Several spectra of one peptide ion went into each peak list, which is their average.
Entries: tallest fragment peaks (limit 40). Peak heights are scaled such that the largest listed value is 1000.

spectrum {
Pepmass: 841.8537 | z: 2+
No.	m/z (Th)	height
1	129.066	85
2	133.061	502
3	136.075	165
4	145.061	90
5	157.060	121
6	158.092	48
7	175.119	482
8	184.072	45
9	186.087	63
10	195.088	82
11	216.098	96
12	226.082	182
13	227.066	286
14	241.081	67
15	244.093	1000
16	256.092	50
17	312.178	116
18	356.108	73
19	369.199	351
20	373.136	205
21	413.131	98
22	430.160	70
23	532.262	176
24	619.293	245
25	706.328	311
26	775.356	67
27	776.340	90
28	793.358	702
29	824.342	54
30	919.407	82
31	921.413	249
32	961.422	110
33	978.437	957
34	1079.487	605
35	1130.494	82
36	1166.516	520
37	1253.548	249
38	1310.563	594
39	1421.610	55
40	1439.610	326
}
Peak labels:
* 175.119 = y1
* 312.178 = y2
* 369.199 = y3
* 532.262 = y4
* 619.293 = y5
* 706.328 = y6
* 793.358 = y7
* 921.413 = y8
* 978.437 = y9
* 1079.487 = y10
* 1166.516 = y11
* 1253.548 = y12
* 1310.563 = y13
* 1439.610 = y14
* 244.093 = b2
* 373.136 = b3
* 430.160 = b4
* 158.092 = y1-NH3
* 1421.610 = y14-H2O
* 226.082 = b2-H2O
* 227.066 = b2-NH3
* 356.108 = b3-NH3
* 413.131 = b4-NH3
* 216.098 = a2
* 145.061 = int. GS
* 186.087 = int. GQ
* 195.088 = int. GH
* 136.075 = Y immonium
Proposed sequence: DQEGSSTGQSSSYGHR
Confidence in the match: 0.99
Alternatives: none found
PTMs: none
Chemical formula: C65H99N23O30
Calculated monoisotopic mass: 1681.6928 Da
Intensity explained: 86%
Residues the ladder does not order: D1-Q2

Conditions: Species: Homo sapiens. The fragments were produced by HCD.